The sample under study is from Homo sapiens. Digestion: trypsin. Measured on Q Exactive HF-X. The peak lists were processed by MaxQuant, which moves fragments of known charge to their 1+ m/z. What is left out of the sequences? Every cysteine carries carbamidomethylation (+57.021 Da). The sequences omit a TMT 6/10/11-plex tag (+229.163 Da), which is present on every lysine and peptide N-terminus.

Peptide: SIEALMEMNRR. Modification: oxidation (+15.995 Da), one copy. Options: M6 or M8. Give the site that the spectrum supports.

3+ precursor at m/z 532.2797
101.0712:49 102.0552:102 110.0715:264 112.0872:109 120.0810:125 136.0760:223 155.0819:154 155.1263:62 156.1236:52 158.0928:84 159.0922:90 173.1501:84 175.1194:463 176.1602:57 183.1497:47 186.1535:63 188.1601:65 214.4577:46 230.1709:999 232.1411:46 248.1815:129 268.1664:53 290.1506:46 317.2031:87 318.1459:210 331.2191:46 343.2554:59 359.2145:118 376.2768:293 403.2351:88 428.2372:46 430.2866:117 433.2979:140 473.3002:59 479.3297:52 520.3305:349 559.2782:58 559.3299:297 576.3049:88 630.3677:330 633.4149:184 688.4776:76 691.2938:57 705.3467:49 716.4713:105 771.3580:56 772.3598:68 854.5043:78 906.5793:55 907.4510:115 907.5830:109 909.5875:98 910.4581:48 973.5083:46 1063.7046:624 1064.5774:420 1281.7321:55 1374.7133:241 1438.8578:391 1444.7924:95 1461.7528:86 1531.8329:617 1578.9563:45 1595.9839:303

Site: M6. Peptide: SIEALM[Oxidation]EMNRR. Checked against y4 at 576.3049 and y5 at 705.3467: M6 fits, no fit for M8.

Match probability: 0.99
What each peak is: 102.0552 is immonium E | 112.0872 is immonium R-NH3 | 158.0928 is y1-NH3 | 175.1194 is y1 | 230.1709 is whole tag | 317.2031 is b1 | 331.2191 is y2 | 428.2372 is y3-NH3 | 430.2866 is b2 | 559.2782 is y4-NH3 | 559.3299 is b3 | 576.3049 is y4 | 630.3677 is b4 | 705.3467 is y5